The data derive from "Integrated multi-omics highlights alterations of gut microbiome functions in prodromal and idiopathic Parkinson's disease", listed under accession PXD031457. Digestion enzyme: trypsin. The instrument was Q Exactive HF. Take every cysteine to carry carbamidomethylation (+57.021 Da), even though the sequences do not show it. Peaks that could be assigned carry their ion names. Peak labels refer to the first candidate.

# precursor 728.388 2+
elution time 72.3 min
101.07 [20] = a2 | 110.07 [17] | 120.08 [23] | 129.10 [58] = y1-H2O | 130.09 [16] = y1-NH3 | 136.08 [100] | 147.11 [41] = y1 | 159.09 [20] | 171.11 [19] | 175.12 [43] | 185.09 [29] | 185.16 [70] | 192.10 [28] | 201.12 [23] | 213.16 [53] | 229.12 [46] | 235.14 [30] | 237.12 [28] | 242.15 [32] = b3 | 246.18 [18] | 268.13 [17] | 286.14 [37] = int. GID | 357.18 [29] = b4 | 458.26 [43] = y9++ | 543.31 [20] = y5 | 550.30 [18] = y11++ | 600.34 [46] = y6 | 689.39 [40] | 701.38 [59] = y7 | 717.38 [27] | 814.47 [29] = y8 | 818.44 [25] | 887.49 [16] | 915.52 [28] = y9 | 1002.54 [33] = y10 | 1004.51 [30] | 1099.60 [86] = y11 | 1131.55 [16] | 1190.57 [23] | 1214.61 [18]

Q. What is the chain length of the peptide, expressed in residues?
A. Its length is 15 residues.

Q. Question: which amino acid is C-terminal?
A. That is lysine (K).

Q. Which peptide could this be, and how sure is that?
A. AGIDPSTLTGPDAIK, 99%